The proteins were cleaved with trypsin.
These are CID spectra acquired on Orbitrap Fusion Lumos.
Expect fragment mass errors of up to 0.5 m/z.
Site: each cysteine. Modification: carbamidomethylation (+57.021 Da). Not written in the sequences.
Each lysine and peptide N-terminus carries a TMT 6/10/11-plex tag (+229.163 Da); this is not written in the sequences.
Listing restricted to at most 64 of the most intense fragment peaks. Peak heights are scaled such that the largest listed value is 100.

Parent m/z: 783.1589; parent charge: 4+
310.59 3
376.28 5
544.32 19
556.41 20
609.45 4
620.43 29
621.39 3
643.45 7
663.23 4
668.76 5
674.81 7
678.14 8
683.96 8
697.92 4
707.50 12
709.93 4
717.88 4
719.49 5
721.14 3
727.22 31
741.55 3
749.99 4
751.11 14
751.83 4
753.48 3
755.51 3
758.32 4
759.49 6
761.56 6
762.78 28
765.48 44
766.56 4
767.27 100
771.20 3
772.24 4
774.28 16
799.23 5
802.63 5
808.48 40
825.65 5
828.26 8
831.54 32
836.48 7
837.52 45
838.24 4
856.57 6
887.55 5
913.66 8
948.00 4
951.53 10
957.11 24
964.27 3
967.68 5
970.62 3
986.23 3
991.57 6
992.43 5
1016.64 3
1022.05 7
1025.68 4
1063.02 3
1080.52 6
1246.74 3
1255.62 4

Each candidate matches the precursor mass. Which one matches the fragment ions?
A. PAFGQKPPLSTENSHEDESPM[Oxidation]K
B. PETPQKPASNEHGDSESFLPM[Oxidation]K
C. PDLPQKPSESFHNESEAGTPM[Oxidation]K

The answer is A, PAFGQKPPLSTENSHEDESPM[Oxidation]K.

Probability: 99%
Annotation:
mz,ion
837.52,b19^3+
765.48,b17^3+ or y11-H2O^2+
808.48,b18^3+
727.22,b16^3+
620.43,y3
957.11,b14^2+
544.32,b6^2+ or y12-H2O^3+
774.28,y11^2+
707.50,y4
951.53,y6
913.66,b13^2+
836.48,y5
1022.05,y16^2+
1080.52,y7
376.28,y1
1025.68,b15^2+
621.39,y3 iso1